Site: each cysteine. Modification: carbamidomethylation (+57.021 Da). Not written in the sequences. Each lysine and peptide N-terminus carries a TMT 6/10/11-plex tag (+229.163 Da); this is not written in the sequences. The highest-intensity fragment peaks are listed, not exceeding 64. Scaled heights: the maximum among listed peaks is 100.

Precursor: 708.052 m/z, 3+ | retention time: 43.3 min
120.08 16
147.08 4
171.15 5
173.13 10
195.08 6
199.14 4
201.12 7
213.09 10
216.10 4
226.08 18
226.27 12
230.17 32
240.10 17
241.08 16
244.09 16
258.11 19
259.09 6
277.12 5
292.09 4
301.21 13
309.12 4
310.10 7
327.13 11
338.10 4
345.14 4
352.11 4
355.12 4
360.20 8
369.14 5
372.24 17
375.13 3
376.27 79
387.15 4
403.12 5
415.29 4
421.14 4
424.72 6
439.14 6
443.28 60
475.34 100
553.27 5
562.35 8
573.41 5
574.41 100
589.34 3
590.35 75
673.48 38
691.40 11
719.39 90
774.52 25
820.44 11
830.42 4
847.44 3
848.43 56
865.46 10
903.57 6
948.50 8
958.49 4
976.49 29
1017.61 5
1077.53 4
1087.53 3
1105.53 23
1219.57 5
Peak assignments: 376.27 is y1; 475.34 is y2; 574.41 is y3; 673.48 is y4; 774.52 is y5; 903.57 is y6; 1017.61 is y7; 301.21 is b1; 372.24 is b2; 443.28 is b3; 590.35 is b4; 719.39 is b5; 848.43 is b6; 976.49 is b7; 1105.53 is b8; 1219.57 is b9; 830.42 is b6-H2O; 958.49 is b7-H2O; 415.29 is a3; 562.35 is a4; 691.40 is a5; 820.44 is a6; 948.50 is a7; 1077.53 is a8; 171.15 is int. VV-CO; 173.13 is int. TV-CO; 199.14 is int. VV; 201.12 is int. TV; 216.10 is int. EN-CO; 226.08 is int. EN-H2O; 240.10 is int. EQ-H2O; 241.08 is int. EE-H2O; 244.09 is int. EN; 258.11 is int. EQ; 259.09 is int. EE; 277.12 is int. FE; 327.13 is int. NET-H2O; 345.14 is int. NET; 369.14 is int. EEQ-H2O; 387.15 is int. EEQ; 120.08 is imm. F; 230.17 is intact tag
Top candidate: AAAFEEQENETVVVK (secure, 99%)
Mods: only the fixed ones | Calculated monoisotopic mass: 2121.1359 Da | Bond coverage: 14 of 14 | From protein: Talin-1 (TLN1, Q9Y490) | Location: 2477-2491 | Protein's organism: Homo sapiens | Order not shown by the fragments: none

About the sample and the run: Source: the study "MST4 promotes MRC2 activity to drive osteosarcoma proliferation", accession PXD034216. Sample: Homo sapiens. Protease for the digest: trypsin. Note that the data were acquired on Orbitrap Fusion with HCD fragmentation.